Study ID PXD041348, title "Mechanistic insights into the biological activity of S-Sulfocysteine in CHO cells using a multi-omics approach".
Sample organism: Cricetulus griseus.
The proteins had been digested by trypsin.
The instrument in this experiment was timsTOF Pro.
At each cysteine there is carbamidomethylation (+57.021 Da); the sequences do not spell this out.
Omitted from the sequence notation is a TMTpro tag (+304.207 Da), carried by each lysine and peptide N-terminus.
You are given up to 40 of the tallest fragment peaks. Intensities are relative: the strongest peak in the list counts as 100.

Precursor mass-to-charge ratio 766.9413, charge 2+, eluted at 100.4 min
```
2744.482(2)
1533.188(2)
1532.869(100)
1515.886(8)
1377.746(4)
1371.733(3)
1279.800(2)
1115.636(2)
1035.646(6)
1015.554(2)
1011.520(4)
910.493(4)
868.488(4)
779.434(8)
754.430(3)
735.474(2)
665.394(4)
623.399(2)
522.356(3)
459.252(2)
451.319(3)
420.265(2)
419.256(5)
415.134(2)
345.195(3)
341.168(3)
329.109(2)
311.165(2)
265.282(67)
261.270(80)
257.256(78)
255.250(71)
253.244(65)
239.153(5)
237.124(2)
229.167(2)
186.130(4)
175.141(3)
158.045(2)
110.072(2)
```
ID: NVFNMTAK (0.90)
Modifications: only the fixed ones | Precursor mass error: +0.2 ppm | Matched intensity: 24% | Protein match: Small ribosomal subunit protein uS5m (Mrps5, G3H025) | Taxon: Cricetulus griseus | Neutral mass: 1531.868 Da | Residues the ladder does not order: none
Ions assigned:
```
2744.482(2) (none)
1533.188(2) (none)
1532.869(100) (precursor)
1515.886(8) (none)
1377.746(4) (none)
1371.733(3) (none)
1279.800(2) (none)
1115.636(2) (none)
1035.646(6) (none)
1015.554(2) (y6)
1011.520(4) (b6)
910.493(4) (none)
868.488(4) (y5)
779.434(8) (b4)
754.430(3) (none)
735.474(2) (none)
665.394(4) (b3)
623.399(2) (y3)
522.356(3) (y2)
459.252(2) (none)
451.319(3) (y1)
420.265(2) (none)
419.256(5) (b1)
415.134(2) (none)
345.195(3) (none)
341.168(3) (none)
329.109(2) (none)
311.165(2) (none)
265.282(67) (none)
261.270(80) (none)
257.256(78) (none)
255.250(71) (none)
253.244(65) (none)
239.153(5) (none)
237.124(2) (none)
229.167(2) (none)
186.130(4) (none)
175.141(3) (none)
158.045(2) (none)
110.072(2) (none)
```